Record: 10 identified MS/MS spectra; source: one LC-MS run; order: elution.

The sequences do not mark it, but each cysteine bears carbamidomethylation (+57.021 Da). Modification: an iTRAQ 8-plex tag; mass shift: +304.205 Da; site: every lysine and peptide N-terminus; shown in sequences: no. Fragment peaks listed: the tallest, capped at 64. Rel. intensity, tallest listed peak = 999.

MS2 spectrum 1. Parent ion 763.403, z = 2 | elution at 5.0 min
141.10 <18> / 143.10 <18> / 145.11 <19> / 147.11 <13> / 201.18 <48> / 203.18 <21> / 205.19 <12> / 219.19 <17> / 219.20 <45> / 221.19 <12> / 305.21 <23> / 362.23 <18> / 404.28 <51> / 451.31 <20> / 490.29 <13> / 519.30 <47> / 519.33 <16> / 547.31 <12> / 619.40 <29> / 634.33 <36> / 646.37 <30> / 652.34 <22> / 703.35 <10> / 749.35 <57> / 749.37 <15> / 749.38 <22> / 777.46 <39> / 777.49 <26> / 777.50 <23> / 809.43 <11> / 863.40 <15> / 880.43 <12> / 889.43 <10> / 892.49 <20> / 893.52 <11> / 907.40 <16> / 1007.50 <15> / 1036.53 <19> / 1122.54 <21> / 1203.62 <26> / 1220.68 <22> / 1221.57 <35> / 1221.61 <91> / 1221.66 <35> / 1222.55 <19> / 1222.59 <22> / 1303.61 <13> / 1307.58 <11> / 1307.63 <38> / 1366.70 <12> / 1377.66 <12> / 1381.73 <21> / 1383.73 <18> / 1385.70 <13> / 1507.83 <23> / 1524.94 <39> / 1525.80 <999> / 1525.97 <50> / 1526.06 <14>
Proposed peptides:
* GQGVYNSNQVR	0.90
Mods: only the fixed ones; Intensity explained: 48%
Peak annotations:
y7: 880.43
y9: 1036.53
b1: 362.23
b2: 490.29
b3: 547.31
b4: 646.37
b5: 809.43
y7-NH3: 863.40
a3: 519.33
p: 1525.80

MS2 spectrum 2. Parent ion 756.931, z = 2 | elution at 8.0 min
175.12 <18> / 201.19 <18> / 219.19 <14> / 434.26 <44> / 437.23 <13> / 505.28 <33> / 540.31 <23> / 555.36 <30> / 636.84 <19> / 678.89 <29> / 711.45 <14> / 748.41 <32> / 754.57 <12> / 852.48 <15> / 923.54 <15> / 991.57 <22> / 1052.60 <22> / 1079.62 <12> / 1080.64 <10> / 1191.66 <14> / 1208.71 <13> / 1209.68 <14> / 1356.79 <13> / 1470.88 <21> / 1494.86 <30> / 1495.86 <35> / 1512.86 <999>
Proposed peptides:
* EAPAERPILGR	0.90
Mods: only the fixed ones; Intensity explained: 71%; From protein: Obg-like ATPase 1 (Ahy_B04g069871, A0A444ZDX5)
Peak annotations:
y1: 175.12
y5: 555.36
y6: 711.45
y10: 1079.62
y10++: 540.31
p: 1512.86

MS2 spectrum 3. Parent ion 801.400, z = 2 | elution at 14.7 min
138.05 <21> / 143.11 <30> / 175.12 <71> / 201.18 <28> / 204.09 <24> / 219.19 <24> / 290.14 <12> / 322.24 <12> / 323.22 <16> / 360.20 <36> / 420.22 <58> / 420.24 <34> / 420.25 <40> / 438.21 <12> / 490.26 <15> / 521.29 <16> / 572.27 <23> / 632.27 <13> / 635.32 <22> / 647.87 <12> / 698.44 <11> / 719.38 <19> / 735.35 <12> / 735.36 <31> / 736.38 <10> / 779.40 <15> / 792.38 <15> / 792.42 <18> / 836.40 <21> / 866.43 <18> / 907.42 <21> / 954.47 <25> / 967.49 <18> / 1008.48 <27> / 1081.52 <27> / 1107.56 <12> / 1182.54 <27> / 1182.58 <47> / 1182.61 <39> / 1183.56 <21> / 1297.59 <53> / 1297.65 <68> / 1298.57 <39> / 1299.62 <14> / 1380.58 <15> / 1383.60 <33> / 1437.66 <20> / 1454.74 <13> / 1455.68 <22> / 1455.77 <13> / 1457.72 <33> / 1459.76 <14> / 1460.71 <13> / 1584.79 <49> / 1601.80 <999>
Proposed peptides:
* DTNTFASASLDR	0.90
Mods: only the fixed ones; Intensity explained: 57%
Peak annotations:
y1: 175.12
y2: 290.14
y4: 490.26
y7: 719.38
y8: 866.43
y9: 967.49
y10: 1081.52
y11: 1182.58
b1: 420.24
b2: 521.29
b4: 736.38
b6: 954.47
p-H2O++: 792.42
p: 1601.80

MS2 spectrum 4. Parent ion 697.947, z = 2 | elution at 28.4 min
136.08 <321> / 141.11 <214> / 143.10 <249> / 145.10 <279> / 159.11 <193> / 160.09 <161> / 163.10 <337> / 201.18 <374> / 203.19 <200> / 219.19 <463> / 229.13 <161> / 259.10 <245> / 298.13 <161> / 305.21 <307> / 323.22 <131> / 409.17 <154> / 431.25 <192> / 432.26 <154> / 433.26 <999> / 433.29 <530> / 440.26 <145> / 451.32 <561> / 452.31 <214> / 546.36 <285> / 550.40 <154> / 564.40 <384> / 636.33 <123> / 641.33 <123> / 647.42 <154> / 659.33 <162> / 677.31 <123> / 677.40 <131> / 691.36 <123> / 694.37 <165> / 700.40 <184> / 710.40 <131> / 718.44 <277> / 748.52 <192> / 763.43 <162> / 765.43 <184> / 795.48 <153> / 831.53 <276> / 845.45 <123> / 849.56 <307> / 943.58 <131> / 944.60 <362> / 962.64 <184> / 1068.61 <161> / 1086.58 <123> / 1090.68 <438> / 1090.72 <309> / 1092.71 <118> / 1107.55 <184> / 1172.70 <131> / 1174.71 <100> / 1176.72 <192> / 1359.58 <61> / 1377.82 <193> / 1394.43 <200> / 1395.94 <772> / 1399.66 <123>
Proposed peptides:
* QITALLK	0.95
Mods: only the fixed ones; Intensity explained: 20%
Peak annotations:
y1: 451.32
y2: 564.40
y4: 748.52
y5: 849.56
y6: 962.64
b2: 546.36
b4: 718.44
b5: 831.53
b6: 944.60

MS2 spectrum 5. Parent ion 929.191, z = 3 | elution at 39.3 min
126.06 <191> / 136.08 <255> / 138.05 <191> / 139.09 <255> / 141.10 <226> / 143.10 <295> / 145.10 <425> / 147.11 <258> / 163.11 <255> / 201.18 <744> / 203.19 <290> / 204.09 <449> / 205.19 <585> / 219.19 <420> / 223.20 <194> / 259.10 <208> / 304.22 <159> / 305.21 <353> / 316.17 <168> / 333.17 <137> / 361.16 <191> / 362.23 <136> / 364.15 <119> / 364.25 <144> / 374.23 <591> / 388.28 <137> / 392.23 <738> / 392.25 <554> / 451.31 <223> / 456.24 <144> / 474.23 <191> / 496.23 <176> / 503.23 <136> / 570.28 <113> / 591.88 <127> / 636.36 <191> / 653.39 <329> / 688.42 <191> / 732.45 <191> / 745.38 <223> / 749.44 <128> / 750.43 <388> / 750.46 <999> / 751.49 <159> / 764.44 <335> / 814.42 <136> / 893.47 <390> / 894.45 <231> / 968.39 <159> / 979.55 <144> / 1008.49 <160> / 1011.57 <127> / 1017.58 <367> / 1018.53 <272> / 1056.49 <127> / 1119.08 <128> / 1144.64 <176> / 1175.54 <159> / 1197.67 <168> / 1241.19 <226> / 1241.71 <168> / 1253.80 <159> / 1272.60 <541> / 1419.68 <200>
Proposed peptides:
* SPFQEYTDFLAKPTTK	0.99
Mods: only the fixed ones; Intensity explained: 26%
Peak annotations:
y1: 451.31
y4: 750.46
y5++: 591.88
y6: 1253.80
y12++: 1011.57
y15++: 1197.67
b3: 636.36
b4: 764.44
b5: 893.47
b8: 1272.60
b9: 1419.68
b12++: 1018.53
y4-H2O: 732.45
a1: 364.25
internal TDF: 364.15
imm Y: 136.08

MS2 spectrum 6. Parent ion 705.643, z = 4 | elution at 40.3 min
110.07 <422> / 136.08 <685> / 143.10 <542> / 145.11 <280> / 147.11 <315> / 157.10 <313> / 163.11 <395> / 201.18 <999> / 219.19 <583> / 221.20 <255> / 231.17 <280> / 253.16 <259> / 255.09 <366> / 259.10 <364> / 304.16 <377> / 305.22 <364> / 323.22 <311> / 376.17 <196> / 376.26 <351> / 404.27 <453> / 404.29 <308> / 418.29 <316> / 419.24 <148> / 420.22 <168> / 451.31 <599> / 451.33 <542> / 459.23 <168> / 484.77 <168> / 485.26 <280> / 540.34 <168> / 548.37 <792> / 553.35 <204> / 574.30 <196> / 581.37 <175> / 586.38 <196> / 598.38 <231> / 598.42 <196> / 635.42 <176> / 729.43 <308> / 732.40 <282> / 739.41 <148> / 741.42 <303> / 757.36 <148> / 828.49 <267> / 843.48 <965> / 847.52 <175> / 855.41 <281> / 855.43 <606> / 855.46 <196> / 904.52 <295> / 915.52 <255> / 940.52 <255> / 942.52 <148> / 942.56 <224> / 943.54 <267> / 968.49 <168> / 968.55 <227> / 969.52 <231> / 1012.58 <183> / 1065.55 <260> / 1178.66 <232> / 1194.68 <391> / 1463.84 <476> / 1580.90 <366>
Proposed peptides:
* VKQDDISSVLNPSVMFK	0.99
Mods: only the fixed ones; Intensity explained: 16%; From protein: Enhancer of mRNA-decapping protein 4 WD40 repeat region domain-containing protein (Ahy_B01g051986, A0A445ANH3)
Peak annotations:
y2: 598.38
y3: 729.43
y4: 828.49
y5: 915.52
y6: 1012.58
b4++: 540.34
b5: 1194.68
b8++: 741.42
b9: 1580.90
b11++: 904.52
b8-H2O: 1463.84

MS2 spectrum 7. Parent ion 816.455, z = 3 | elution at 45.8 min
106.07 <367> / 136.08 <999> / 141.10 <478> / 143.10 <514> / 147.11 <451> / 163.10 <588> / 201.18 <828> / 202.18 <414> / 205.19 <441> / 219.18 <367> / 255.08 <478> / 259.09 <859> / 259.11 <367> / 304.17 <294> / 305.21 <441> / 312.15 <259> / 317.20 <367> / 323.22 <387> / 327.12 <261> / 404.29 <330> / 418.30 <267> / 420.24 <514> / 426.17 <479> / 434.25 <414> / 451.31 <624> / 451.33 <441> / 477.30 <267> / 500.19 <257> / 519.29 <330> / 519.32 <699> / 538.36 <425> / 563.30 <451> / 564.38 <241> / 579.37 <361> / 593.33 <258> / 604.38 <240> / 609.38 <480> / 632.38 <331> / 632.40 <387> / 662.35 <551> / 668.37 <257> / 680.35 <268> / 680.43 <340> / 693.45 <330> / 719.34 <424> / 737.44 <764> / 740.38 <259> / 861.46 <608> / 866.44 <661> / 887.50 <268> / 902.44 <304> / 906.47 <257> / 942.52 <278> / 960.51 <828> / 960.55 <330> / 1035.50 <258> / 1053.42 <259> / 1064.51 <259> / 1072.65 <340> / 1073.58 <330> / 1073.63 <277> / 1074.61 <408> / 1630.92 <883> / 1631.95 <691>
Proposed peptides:
* VDLPSSGIIYFDVGAASK	0.90
Mods: only the fixed ones; Intensity explained: 20%
Peak annotations:
y2: 538.36
y3: 609.38
y4: 680.43
y5: 737.44
b1: 404.29
b3: 632.40
b7: 960.51
b8: 1073.63
b7-H2O: 942.52
imm Y: 136.08
cleaved tag: 305.21

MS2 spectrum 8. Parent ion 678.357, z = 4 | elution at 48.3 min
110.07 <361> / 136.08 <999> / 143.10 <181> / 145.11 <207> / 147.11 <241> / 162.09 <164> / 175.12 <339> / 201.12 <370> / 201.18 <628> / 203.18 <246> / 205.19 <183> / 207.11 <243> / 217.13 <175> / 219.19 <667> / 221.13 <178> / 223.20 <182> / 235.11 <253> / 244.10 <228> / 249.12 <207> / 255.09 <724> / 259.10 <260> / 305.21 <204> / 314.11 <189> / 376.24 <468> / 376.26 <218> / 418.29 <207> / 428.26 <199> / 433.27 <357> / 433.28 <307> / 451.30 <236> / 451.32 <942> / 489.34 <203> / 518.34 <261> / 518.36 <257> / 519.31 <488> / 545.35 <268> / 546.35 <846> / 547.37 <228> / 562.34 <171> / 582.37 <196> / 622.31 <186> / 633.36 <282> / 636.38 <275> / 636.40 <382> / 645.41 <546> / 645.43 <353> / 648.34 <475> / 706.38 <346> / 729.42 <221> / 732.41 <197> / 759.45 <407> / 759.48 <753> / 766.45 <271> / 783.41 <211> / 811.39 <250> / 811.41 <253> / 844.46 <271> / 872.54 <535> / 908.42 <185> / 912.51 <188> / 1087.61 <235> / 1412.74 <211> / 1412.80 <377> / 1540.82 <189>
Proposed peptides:
* AGLVNLYQDSSMLTFEGQK picked at isotope +1	0.85
Mods: only the fixed ones; Intensity explained: 28%
Peak annotations:
y1: 451.32
y3: 636.40
y5: 912.51
b2: 433.27
b3: 546.35
b4: 645.43
b5: 759.48
b6: 872.54
y2-NH3: 562.34
a3: 518.36
imm Y: 136.08

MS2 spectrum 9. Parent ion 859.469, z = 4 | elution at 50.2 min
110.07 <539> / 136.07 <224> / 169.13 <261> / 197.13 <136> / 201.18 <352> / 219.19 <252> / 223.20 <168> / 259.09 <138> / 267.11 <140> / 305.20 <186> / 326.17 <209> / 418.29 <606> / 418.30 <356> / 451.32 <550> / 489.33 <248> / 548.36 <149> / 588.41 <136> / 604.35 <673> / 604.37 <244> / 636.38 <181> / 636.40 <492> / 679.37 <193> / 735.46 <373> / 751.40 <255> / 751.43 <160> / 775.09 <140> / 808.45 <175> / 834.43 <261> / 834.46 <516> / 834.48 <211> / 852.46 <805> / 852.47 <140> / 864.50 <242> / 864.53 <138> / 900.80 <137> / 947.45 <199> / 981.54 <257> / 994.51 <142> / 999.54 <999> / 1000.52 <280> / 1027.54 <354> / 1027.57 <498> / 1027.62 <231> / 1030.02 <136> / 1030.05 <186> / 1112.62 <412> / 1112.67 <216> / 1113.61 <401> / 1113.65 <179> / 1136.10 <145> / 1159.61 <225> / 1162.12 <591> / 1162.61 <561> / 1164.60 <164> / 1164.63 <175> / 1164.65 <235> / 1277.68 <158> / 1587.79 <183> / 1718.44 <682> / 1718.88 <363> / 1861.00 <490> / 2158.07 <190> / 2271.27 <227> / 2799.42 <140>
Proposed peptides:
* IADFTFIPVEHGEGLQVLHYEVGQK	0.99
Mods: only the fixed ones; Intensity explained: 47%; From protein: procollagen-proline 4-dioxygenase (Ahy_Scaffold1g107160, A0A444WUM2)
Peak annotations:
y1: 451.32
y3: 636.40
y4: 735.46
y5: 864.50
y6: 1027.57
y7: 1164.63
y14: 1861.00
y17++: 1113.61
y18++: 1162.12
y18+++: 775.09
b1: 418.30
b2: 489.33
b3: 604.37
b4: 751.43
b5: 852.47
b6: 999.54
b7: 1112.62
b16++: 1030.05
b18: 2271.27
b21+++: 900.80
b22: 2799.42
b5-H2O: 834.46
b6-H2O: 981.54
b20-NH3++: 1277.68
imm H: 110.07
imm Y: 136.07

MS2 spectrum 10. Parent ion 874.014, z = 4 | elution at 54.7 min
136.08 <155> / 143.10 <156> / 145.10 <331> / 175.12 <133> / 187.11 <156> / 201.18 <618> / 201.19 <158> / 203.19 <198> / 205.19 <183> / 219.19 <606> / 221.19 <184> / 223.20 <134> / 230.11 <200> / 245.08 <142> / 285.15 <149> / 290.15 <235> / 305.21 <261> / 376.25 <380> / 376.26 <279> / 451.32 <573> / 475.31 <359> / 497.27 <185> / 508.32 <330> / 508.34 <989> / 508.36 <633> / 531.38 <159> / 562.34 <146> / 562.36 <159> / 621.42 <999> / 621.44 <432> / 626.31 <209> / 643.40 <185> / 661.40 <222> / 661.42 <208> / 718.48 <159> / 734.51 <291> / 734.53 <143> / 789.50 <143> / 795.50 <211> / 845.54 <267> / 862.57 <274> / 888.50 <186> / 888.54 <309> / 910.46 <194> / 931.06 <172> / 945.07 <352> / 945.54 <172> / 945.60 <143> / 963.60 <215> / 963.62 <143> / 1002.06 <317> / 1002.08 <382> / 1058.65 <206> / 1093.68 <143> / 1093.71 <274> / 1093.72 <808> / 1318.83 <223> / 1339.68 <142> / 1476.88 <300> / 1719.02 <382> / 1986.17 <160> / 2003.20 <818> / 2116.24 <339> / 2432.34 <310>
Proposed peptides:
* AVSVKPQTGIEGLNIAEDVTQLIGK	0.99
Mods: only the fixed ones; Intensity explained: 54%; From protein: Cysteine synthase (Ahy_B03g063103, A0A444ZW85)
Peak annotations:
y1: 451.32
y2: 508.34
y3: 621.42
y4: 734.51
y5: 862.57
y6: 963.62
b1: 376.25
b3: 562.36
b4: 661.42
b5: 1093.72
b7: 1318.83
b9: 1476.88
b10++: 795.50
b11: 1719.02
b12++: 888.54
b13++: 945.07
b14: 2003.20
b14++: 1002.08
b15: 2116.24
y5-NH3: 845.54
y6-H2O: 945.60
b4-H2O: 643.40
b14-NH3: 1986.17
internal VS: 187.11
internal QT: 230.11
internal ED: 245.08
internal GLN: 285.15
internal PQTGI: 497.27
internal PQTGIE: 626.31
internal VSVK: 718.48

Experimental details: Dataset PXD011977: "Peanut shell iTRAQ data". Material from Arachis hypogaea was analysed. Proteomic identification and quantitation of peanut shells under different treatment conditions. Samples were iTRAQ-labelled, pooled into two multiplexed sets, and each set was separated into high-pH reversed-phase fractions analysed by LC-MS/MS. The sample: run type: fraction series; material: shell; extract: high-pH reversed-phase peptide fraction; itraq channels: mixed treatment conditions. Digest: trypsin. These spectra were measured on TripleTOF 5600.